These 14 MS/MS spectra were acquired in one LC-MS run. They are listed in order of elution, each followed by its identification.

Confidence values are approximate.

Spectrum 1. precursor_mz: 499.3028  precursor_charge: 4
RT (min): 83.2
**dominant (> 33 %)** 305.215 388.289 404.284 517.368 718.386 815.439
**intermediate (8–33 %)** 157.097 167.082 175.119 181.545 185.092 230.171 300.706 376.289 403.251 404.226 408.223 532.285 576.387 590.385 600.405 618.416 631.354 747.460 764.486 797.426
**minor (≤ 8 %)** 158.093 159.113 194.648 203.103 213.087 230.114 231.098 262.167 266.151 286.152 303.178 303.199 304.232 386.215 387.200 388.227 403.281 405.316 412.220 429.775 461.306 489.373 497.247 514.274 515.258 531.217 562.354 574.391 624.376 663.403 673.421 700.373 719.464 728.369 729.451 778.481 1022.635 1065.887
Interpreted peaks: 404.284 b1, 305.215 intact tag, 815.439 y7, 517.368 b2, 718.386 y6, 532.285 y4, 600.405 b3-H2O, 590.385 b5^2, 631.354 y5, 376.289 a1, 618.416 b3, 175.119 y1, 185.092 int. PS, 157.097 int. PS-CO, 404.226 y3, 408.223 y7^2, 747.460 b4, 167.082 int. PS-H2O, 797.426 y7-H2O, 515.258 y4-NH3, 203.103 int. TE-CO, 562.354 int. EK[+304.2071], 286.152 y2-NH3, 663.403 int. TEK[+304.2071], 213.087 int. TE-H2O, 514.274 y4-H2O, 387.200 y3-NH3, 700.373 y6-H2O, 412.220 int. PSVQ, 303.178 y2, 719.464 a4, 230.114 int. QT, 158.093 y1-NH3, 386.215 y3-H2O, 231.098 int. TE, 624.376 y8^2, 673.421 b7-H2O^2, 489.373 a2, 729.451 b4-H2O
Best match: [+304.2071]-VITEK[+304.2071]PSVQTQR (almost certain, 99%)

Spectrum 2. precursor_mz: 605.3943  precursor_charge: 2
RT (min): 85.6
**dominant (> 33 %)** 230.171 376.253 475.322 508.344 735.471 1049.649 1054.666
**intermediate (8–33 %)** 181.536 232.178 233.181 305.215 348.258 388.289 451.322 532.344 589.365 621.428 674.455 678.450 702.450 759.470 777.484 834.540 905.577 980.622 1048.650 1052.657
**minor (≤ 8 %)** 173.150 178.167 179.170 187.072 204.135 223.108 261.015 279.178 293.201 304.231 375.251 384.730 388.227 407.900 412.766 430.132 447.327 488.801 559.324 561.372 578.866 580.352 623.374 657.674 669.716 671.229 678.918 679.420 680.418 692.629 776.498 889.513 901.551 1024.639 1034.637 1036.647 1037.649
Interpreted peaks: 376.253 b1, 735.471 y5, 475.322 b2, 508.344 y2, 834.540 y6, 305.215 intact tag, 589.365 b4, 348.258 a1, 702.450 b5, 451.322 y1, 674.455 a5, 532.344 b3, 678.450 y4, 621.428 y3, 759.470 b6, 447.327 a2, 561.372 a4
Best match: [+304.2071]-AVGGLGK[+304.2071] (almost certain, 99%)

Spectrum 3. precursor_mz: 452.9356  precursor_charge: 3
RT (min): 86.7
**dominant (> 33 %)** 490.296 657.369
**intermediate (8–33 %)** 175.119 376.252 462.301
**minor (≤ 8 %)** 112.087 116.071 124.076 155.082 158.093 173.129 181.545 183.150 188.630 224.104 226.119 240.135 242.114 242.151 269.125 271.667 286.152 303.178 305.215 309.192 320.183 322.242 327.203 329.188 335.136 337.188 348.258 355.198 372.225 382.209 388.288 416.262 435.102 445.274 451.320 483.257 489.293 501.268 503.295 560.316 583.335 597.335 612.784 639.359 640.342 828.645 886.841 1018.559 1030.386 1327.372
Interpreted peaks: 490.296 b2, 657.369 y6, 376.252 b1, 462.301 a2, 175.119 y1, 242.114 int. PGS, 560.316 y5, 305.215 intact tag, 640.342 y6-NH3, 155.082 int. PG, 286.152 y2-NH3, 355.198 int. LPGS, 224.104 int. PGS-H2O, 639.359 y6-H2O, 483.257 int. PGSLQ, 348.258 a1, 329.188 y6^2, 503.295 y4, 416.262 y3, 303.178 y2, 158.093 y1-NH3, 320.183 y6-H2O^2, 112.087 R-NH3 immonium, 242.151 int. LQ
Best match: [+304.2071]-ANPLPGSLQR (almost certain, 99%)

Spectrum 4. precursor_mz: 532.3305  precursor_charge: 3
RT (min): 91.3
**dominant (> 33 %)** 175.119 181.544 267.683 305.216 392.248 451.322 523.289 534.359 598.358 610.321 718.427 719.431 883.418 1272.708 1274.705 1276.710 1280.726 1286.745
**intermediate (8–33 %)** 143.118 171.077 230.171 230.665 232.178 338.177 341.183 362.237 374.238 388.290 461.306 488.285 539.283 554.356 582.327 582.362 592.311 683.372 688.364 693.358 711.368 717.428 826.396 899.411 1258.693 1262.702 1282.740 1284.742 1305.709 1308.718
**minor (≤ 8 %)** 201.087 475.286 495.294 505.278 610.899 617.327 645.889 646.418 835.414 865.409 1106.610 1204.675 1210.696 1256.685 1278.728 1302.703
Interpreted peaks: 175.119 y1, 305.216 intact tag, 554.356 b5^2, 688.364 y6, 488.285 y4, 362.237 b1, 610.899 b6^2, 617.327 y5, 646.418 b7^2
Best match: [+304.2071]-GLK[+304.2071]AELAER (highly likely, 90%)
Further peaks fit a co-eluting peptide: [+304.2071]-SMSTDGLM[+15.9949]K[+304.2071], charge 3, m/z 531.95; its peaks: 451.322 y1, 523.289 b2, 598.358 y2, 610.321 b3, 711.368 b4, 826.396 b5, 883.418 b6

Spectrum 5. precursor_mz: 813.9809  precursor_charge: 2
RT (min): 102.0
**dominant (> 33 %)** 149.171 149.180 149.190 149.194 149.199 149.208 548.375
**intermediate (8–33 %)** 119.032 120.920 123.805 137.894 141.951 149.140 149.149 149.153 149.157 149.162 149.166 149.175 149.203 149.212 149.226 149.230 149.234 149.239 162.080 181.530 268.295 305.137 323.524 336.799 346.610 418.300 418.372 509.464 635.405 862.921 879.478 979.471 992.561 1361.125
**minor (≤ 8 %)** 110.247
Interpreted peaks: 548.375 y2, 418.300 b1, 879.478 b6, 635.405 y3, 992.561 b7
Best match: [+304.2071]-LSTGSELSPK[+304.2071] (highly likely, 90%)

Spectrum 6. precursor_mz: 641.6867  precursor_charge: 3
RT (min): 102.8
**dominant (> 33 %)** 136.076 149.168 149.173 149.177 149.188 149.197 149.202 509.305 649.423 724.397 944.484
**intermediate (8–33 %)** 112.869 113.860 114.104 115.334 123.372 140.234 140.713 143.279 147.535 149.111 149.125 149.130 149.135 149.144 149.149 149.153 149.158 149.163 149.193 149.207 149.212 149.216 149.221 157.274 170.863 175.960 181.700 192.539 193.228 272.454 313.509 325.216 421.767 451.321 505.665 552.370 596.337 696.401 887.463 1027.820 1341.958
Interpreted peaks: 136.076 Y immonium, 649.423 y3, 724.397 b4, 944.484 b6, 509.305 b2, 596.337 b3, 552.370 y2, 451.321 y1, 887.463 b5, 696.401 a4, 325.216 y3^2
Best match: [+304.2071]-GFSQYGVSGSPTK[+304.2071] (almost certain, 99%)

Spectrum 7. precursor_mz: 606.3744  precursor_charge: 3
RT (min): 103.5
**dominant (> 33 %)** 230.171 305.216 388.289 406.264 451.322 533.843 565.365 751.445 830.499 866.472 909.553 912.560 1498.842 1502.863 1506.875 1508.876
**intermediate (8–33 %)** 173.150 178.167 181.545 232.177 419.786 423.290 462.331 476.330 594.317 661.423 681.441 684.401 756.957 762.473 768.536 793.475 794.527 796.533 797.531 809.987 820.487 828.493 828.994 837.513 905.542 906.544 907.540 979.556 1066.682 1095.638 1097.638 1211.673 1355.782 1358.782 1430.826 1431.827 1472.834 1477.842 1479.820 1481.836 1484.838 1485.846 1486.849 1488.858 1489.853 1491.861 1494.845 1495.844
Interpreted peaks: 305.216 intact tag, 751.445 y3, 533.843 b4^2, 451.322 y1, 565.365 y2, 866.472 y4, 406.264 b1, 419.786 b2^2, 979.556 y5, 661.423 int. K[+304.2071]ID, 1066.682 b4, 476.330 b3^2
Best match: [+304.2071]-TK[+304.2071]IDWNK[+304.2071] (almost certain, 99%)

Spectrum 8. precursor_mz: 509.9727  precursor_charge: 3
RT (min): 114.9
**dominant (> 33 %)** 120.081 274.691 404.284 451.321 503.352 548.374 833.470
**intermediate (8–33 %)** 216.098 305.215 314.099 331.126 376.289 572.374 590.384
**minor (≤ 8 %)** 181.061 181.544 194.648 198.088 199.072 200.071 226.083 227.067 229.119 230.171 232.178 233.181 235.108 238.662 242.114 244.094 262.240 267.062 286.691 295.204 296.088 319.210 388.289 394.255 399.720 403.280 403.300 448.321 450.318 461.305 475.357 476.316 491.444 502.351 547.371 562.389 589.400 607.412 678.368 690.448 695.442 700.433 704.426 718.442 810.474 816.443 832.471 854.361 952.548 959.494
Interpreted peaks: 120.081 F immonium, 548.374 y2, 404.284 b1, 451.321 y1, 503.352 b2, 833.470 b5, 274.691 y2^2, 305.215 intact tag, 376.289 a1, 590.384 b3, 572.374 b3-H2O, 216.098 int. SQ, 331.126 int. SQD, 718.442 b4, 475.357 a2, 244.094 int. QD, 695.442 y3, 700.433 b4-H2O, 810.474 y4, 562.389 a3, 198.088 int. SQ-H2O, 690.448 a4, 816.443 b5-NH3
Best match: [+304.2071]-VVSQDFPK[+304.2071] (almost certain, 99%)

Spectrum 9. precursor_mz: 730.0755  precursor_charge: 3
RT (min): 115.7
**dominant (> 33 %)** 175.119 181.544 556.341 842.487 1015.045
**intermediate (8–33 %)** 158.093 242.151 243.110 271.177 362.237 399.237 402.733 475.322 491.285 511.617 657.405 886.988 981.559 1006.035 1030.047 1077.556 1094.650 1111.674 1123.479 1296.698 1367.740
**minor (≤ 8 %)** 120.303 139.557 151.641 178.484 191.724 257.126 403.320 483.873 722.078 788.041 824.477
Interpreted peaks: 556.341 y9^2, 175.119 y1, 842.487 y7, 1094.650 y9-NH3, 475.322 b2, 1077.556 b8, 657.405 y5, 1111.674 y9, 158.093 y1-NH3, 362.237 b1, 491.285 y8-NH3^2, 981.559 y8-NH3, 1296.698 y11-NH3, 1367.740 y12-NH3, 886.988 b14^2, 243.110 int. QN, 242.151 int. LQ, 399.237 y3-NH3, 271.177 y2-NH3, 257.126 int. QQ
Best match: [+304.2071]-GLQNSASDLRGQLQQLR (highly likely, 90%)

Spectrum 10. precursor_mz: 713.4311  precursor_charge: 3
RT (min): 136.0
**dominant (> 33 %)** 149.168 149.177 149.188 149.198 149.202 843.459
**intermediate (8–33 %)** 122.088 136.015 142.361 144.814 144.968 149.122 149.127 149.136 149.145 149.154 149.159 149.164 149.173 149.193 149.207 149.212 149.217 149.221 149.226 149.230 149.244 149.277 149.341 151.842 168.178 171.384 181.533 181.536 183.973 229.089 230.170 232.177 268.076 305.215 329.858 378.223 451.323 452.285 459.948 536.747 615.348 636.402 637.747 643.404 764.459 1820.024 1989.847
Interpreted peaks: 843.459 b4, 305.215 intact tag, 452.285 b1, 764.459 y4, 451.323 y1, 615.348 b2, 636.402 y3
Best match: [+304.2071]-FYLDVK[+304.2071]QNAK[+304.2071] (highly likely, 90%)

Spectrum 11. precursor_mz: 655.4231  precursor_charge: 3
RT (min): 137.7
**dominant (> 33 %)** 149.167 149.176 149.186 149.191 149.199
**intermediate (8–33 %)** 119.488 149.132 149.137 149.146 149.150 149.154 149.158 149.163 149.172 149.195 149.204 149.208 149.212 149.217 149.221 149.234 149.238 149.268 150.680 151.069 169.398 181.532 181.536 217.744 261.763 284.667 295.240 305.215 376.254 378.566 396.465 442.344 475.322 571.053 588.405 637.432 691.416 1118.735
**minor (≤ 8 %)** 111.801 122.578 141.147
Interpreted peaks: 691.416 b4, 475.322 b2, 305.215 intact tag, 588.405 b3, 637.432 y6^2, 376.254 b1
Best match: [+304.2071]-AVLCPPPVK[+304.2071]K[+304.2071] (highly likely, 90%)

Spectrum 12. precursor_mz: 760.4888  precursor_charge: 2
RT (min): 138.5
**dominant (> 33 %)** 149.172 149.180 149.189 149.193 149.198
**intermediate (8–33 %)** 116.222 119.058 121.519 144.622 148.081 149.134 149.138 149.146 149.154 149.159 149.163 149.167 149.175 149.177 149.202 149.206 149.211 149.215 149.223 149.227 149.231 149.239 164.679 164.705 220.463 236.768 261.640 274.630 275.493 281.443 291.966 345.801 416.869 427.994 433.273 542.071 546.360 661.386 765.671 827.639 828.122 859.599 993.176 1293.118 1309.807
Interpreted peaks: 433.273 b1, 661.386 b3, 546.360 b2, 859.599 y5
Best match: [+304.2071]-QIDPVVLK[+304.2071] (highly likely, 90%)

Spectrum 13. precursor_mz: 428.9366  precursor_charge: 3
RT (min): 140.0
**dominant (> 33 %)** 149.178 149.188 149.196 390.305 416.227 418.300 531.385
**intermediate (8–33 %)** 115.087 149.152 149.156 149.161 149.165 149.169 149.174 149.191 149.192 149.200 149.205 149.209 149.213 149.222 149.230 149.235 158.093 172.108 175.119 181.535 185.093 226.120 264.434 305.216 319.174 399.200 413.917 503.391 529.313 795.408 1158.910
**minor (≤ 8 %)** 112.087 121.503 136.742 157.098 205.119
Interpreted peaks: 416.227 y4, 531.385 b2, 418.300 b1, 390.305 a1, 305.216 intact tag, 399.200 y4-NH3, 226.120 int. PQ, 529.313 y5, 319.174 y3, 175.119 y1, 158.093 y1-NH3, 185.093 int. PS, 503.391 a2, 157.098 int. PS-CO, 112.087 R-NH3 immonium
Best match: [+304.2071]-LLPQLPSGR (almost certain, 99%)

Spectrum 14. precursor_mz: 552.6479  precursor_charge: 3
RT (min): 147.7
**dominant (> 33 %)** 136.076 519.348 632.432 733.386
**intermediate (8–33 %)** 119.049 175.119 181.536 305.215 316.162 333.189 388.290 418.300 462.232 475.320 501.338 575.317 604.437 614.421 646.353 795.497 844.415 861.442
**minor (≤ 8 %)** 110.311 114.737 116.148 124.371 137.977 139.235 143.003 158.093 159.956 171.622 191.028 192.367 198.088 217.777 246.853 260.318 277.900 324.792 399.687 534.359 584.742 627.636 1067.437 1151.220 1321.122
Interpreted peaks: 136.076 Y immonium, 632.432 b3, 733.386 y7, 519.348 b2, 575.317 y5, 501.338 b2-H2O, 462.232 y4, 418.300 b1, 175.119 y1, 795.497 b4, 333.189 y3, 861.442 y8, 614.421 b3-H2O, 844.415 y8-NH3, 646.353 y6, 305.215 intact tag, 604.437 a3, 316.162 y3-NH3, 158.093 y1-NH3
Best match: [+304.2071]-LTLYQSALESAR (almost certain, 99%)

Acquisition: organism=Mus musculus. Conditions of this sample: strain: Ts65Dn x B6C3F1 offspring; material: cerebral cortex synaptic fraction; extract: Triton-insoluble synaptic fraction. The proteins were cleaved with trypsin. Acquisition instrument: Orbitrap Fusion.